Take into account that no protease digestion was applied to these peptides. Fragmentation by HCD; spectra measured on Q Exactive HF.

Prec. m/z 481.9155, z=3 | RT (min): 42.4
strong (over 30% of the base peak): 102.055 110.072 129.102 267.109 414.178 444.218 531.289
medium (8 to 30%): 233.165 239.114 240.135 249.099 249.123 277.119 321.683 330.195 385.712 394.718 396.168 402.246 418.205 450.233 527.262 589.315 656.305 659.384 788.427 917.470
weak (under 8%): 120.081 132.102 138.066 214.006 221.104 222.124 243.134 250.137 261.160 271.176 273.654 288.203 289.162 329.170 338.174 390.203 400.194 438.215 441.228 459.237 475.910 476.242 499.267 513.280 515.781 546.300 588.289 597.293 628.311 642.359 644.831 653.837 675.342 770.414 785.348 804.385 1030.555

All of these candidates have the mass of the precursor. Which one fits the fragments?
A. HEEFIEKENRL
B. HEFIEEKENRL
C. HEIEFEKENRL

B (HEFIEEKENRL).

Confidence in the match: 99%
Peak identities: imm. E at 102.055, imm. H at 110.072, imm. F at 120.081, y1 at 132.102, int. FI-CO at 233.165, a2 at 239.114, int. IE at 243.134, b2-H2O at 249.099, int. EF-CO at 249.123, int. FI at 261.160, b2 at 267.109, y2-NH3 at 271.176, int. EF at 277.119, y2 at 288.203, y5-NH3²⁺ at 321.683, y5²⁺ at 330.195, y6-H2O²⁺ at 385.712, int. EFI at 390.203, y6²⁺ at 394.718, b3-H2O at 396.168, int. ENR at 400.194, y3 at 402.246, b3 at 414.178, y7-H2O²⁺ at 450.233, y7²⁺ at 459.237, precursor-H2O³⁺ at 475.910, precursor-NH3³⁺ at 476.242, a4 at 499.267, y4-H2O at 513.280, y8²⁺ at 515.781, b4 at 527.262, y4 at 531.289, y9²⁺ at 589.315, a5 at 628.311, y5-NH3 at 642.359, y10-H2O²⁺ at 644.831, y10²⁺ at 653.837, b5 at 656.305, y5 at 659.384, y6-H2O at 770.414, b6 at 785.348, y6 at 788.427, y7 at 917.470, y8 at 1030.555